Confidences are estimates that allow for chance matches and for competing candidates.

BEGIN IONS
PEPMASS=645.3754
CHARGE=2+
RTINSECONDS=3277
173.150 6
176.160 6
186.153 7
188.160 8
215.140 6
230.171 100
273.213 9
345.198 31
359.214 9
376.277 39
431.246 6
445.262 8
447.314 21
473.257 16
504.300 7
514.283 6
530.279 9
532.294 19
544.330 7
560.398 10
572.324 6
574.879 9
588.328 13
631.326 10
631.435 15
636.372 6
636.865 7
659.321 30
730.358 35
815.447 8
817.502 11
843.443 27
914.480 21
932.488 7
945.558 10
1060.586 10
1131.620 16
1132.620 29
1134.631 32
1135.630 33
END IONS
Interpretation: [TMT6plex]-DQGEALAK[TMT6plex]
ID confidence: 99%
Also possible: none
Modifications: a TMT 6/10/11-plex tag on the N-terminus and a TMT 6/10/11-plex tag on K8
Precursor error: -2.3 ppm
Matched intensity: 62%
Backbone bonds with an ion: 7 of 7
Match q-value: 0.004
Protein match: Ras-related protein SEC4 (SEC4, P07560)
Residues: 145-152
Taxon: Saccharomyces cerevisiae
Neutral mass: 1288.736 Da
Termini: one end was not made by the enzyme
Residues the ladder does not order: none
Annotation: 230.17 (whole tag) | 345.20 (b1+) | 376.28 (y1+) | 445.26 (a2+) | 447.31 (y2+) | 473.26 (b2+) | 530.28 (b3+) | 560.40 (y3+) | 631.33 (a4+) | 631.44 (y4+) | 636.37 (p-H2O++) | 636.87 (p-NH3++) | 659.32 (b4+) | 730.36 (b5+) | 815.45 (a6+) | 817.50 (y6+) | 843.44 (b6+) | 914.48 (b7+) | 945.56 (y7+)

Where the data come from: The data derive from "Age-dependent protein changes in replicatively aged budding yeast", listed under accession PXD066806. Species of origin: Saccharomyces cerevisiae. Recorded for this sample: strain: BY4743 (diploid); material: isolated nuclei. Digestion was done with trypsin. Mass spectrometer used: Q Exactive.